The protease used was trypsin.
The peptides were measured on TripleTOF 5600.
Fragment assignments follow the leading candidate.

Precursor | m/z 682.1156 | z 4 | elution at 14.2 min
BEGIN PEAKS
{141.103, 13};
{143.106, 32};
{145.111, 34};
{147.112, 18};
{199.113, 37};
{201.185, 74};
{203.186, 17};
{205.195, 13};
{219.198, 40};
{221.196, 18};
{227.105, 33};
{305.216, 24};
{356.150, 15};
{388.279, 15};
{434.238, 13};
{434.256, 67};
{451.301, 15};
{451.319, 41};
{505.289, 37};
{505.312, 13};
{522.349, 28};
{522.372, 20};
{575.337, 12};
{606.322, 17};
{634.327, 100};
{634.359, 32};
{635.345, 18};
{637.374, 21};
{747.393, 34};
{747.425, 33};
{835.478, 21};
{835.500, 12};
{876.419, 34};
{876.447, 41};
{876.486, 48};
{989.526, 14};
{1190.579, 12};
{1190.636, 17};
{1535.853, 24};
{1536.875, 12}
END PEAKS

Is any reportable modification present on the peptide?
Yes, list an iTRAQ 8-plex tag on the N-terminus, an iTRAQ 8-plex tag on K8 and an iTRAQ 8-plex tag on K16.

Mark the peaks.
451.32 y1+ +K[iTRAQ8plex], 522.35 y2+ +A, 637.37 y3+ +D, 835.48 y5+ +PT, 1190.64 y8+ +PEE, 434.26 b1+ +[iTRAQ8plex]-E, 505.29 b2+ +A, 634.33 b3+ +E, 747.43 b4+ +I, 876.45 b5+ +E, 989.53 b6+ +I, 1535.85 b8+ +NK[iTRAQ8plex]

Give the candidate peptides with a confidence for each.
#1 [iTRAQ8plex]-EAEIEINK[iTRAQ8plex]PEEPTDAK[iTRAQ8plex] (prob. 99%)

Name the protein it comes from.
Root-knot resistance protein (DS421_19g650280, A0A6B9V813), residues 626 to 641; it is shared, with other genes numbering 1.

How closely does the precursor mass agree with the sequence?
Computed m/z 682.1310, giving -22.6 ppm error.